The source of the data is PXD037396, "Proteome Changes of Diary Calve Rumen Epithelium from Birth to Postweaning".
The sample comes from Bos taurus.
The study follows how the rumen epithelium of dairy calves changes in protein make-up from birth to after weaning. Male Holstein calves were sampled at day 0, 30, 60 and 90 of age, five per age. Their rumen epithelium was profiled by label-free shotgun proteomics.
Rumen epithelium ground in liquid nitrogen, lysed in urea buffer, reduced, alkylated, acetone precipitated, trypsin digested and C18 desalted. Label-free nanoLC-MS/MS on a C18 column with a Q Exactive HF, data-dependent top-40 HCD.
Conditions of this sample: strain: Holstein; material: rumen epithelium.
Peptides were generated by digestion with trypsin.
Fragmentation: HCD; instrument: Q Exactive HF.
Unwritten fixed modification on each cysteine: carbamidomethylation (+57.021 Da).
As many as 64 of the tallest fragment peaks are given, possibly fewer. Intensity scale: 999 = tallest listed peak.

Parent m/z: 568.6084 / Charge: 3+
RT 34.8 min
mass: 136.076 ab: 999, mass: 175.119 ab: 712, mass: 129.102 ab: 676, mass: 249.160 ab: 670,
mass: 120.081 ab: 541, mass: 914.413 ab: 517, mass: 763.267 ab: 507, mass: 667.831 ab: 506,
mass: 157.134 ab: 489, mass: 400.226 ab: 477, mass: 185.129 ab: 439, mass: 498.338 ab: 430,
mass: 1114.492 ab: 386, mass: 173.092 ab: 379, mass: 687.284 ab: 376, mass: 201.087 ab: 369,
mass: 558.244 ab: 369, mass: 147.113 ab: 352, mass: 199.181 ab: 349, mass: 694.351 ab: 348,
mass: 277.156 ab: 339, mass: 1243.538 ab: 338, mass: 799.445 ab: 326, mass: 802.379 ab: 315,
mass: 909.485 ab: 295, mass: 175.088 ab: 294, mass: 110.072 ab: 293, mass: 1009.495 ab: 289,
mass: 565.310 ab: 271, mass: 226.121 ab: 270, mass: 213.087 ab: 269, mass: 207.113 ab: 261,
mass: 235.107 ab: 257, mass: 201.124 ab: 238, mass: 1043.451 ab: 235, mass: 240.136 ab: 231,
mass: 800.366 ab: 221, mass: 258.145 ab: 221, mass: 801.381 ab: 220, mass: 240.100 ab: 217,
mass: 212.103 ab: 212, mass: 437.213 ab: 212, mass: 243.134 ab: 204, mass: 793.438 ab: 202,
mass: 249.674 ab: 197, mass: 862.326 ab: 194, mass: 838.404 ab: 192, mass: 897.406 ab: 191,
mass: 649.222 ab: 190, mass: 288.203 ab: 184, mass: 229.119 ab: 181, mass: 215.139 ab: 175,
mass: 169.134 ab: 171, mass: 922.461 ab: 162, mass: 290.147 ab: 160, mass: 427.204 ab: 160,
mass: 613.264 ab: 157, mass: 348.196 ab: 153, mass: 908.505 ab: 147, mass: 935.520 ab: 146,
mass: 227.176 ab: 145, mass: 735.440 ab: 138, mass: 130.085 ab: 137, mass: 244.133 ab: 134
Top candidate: IAYLEAENLEMHDR (99%)
Elemental formula: C73H114N20O25S
Calculated monoisotopic mass: 1702.7985 Da
Precursor error: +2.9 ppm
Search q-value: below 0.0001
From protein: Tuftelin (TUFT1, P27628)
Precursor neutral mass: 1702.803 Da
Stretches of unproven order: I1-A2
Peak labels:
- 175.12: y1
- 290.15: y2
- 427.20: y3
- 558.24: y4
- 687.28: y5
- 800.37: y6
- 914.41: y7
- 1043.45: y8
- 1114.49: y9
- 1243.54: y10
- 185.13: b2
- 348.20: b3
- 613.26: y10-H2O²⁺
- 157.13: a2
- 110.07: imm. H
- 136.08: imm. Y